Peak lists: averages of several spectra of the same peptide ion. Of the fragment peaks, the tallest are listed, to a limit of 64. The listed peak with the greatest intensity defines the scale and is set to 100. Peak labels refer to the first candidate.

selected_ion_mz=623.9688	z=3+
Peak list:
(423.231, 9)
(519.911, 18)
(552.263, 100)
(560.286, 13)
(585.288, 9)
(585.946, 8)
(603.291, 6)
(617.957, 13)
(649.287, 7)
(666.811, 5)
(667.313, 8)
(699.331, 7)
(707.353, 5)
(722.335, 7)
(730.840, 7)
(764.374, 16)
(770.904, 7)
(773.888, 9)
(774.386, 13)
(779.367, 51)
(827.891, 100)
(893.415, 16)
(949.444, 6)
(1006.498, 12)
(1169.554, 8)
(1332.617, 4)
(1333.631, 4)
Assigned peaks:
423.231 y3
560.286 y4
707.353 y5
764.374 y6
893.415 y7
1006.498 y8
1169.554 y9
585.288 y9^2
1332.617 y10
666.811 y10^2
730.840 y11^2
779.367 y12^2
519.911 y12^3
827.891 y13^2
552.263 y13^3
585.946 y14^3
722.335 y11-NH3^2
617.957 parent-H2O^3
649.287 internal-PPQYY
667.313 y10^2 M+1
1333.631 y10 M+1
ID: NTPPQYYLEGFHFTR 0.99
Mods: none; Formula: C88H120N22O24; Calculated monoisotopic mass: 1868.8846 Da; Order not shown by the fragments: F13-R15

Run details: Source species: Zea mays. Fragmentation | CID.